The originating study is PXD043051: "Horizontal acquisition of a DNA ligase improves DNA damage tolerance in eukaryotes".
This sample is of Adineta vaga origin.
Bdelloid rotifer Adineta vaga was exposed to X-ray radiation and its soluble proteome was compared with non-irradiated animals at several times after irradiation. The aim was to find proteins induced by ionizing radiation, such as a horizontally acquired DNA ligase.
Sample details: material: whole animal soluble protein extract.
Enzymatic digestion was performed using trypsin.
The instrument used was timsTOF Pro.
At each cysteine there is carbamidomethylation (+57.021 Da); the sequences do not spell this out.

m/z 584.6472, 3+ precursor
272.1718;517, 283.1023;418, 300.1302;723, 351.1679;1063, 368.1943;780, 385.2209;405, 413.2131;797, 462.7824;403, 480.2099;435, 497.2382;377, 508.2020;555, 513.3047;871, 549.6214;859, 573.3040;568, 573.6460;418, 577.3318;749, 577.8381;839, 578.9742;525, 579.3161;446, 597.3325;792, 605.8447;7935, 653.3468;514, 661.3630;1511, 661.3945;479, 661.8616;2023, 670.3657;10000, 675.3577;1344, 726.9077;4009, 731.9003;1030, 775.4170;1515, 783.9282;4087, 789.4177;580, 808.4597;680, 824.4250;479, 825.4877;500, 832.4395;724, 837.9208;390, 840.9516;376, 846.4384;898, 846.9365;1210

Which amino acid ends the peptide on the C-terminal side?
H, that is, histidine.

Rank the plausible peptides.
ANNLEGQTVFIRRPH, 99%

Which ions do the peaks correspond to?
b3-NH3 (283.1023), b3 (300.1302), a4 (385.2209), b4 (413.2131), y7^2 (462.7824), y8^2 (513.3047), y9^2 (577.3318), y9^2 iso1 (577.8381), precursor-NH3^3 (578.9742), y10-NH3^2 (597.3325), y10^2 (605.8447), y11-H2O^2 (661.3630), y5-NH3 (661.3945), y11-H2O^2 iso1 (661.8616), y11^2 (670.3657), y12^2 (726.9077), y13-NH3^2 (775.4170), y13^2 (783.9282), y6-NH3 (808.4597), y6 (825.4877), y14-NH3^2 (832.4395), y14^2 (840.9516)

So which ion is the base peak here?
m/z 670.3657 corresponds to y11^2, i.e. the last 11 residues (EGQTVFIRRPH), charge 2+.

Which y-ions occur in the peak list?
y6, y7, y8, y9, y10, y11, y12, y13 and y14.

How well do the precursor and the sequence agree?
Theoretical m/z 584.6482; mass error -1.7 ppm.